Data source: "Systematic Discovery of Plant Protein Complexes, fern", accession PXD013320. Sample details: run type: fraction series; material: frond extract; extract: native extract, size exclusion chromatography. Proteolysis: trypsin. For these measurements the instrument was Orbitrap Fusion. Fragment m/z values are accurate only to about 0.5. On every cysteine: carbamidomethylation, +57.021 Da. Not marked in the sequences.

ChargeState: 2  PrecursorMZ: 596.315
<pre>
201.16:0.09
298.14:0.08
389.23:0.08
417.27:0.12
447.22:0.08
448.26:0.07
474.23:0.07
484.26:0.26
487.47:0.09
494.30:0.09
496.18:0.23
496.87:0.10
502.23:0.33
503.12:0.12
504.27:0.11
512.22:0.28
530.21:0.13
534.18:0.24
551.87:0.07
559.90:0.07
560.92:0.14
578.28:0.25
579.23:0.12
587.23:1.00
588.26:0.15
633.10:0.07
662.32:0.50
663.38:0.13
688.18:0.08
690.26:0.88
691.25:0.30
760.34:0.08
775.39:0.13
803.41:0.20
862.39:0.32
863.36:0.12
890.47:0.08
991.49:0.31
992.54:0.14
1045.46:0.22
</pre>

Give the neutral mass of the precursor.
1190.615 Da, found by subtracting 1.00728 from the m/z and multiplying the difference by 2.

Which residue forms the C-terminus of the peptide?
It is lysine (K).

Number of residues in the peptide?
Number of residues: 11.

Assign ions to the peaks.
{"y4": 447.22, "y5 +S": 534.18, "y6 +Q": 662.32, "y7 +I": 775.39, "y8 +S": 862.39, "y9 +E": 991.49, "y9(2+)": 496.18, "b2 +SL": 201.16, "b4 +ES": 417.27, "b5 +I": 530.21, "b10": 1045.46, "b5-H2O": 512.22, "a4": 389.23, "a5": 502.23, "parent-H2O(2+)": 587.23, "y6+i": 663.38, "y8+i": 863.36, "y9+i": 992.54}

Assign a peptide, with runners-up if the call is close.
SLESIQSSNVK [0.99]

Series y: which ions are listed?
y4, y5, y6, y7, y8 and y9.

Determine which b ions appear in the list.
b2, b4, b5 and b10.

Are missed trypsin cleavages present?
There are none.

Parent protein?
Major facilitator superfamily (MFS) profile domain-containing protein (KP509_09G033900, A0A8T2U9I4), residues 339 to 349.